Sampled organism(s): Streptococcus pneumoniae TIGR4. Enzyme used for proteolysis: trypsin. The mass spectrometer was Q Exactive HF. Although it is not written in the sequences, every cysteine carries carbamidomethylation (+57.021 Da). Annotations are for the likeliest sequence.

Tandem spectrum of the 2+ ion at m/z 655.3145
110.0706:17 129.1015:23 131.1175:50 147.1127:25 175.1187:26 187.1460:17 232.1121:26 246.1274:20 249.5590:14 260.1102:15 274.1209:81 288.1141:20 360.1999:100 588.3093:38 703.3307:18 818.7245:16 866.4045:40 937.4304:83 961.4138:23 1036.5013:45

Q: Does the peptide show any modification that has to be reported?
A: None.

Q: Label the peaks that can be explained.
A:
y1 +R 175.1187
y3 +GQ 360.1999
y5 +LD 588.3093
y6 +D 703.3307
y7 +Y 866.4045
y8 +A 937.4304
y9 +V 1036.5013
b2 +IC 274.1209
a2 246.1274

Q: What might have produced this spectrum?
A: ICVAYDLDGQR
Probability: 99%

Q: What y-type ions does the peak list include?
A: y1, y3, y5, y6, y7, y8 and y9.

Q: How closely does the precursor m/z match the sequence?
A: Theoretical m/z 655.3139; mass error +0.9 ppm.

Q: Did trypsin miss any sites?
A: No missed sites.

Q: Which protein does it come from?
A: Adenylosuccinate synthetase (purA, P65887), residues 342 to 352.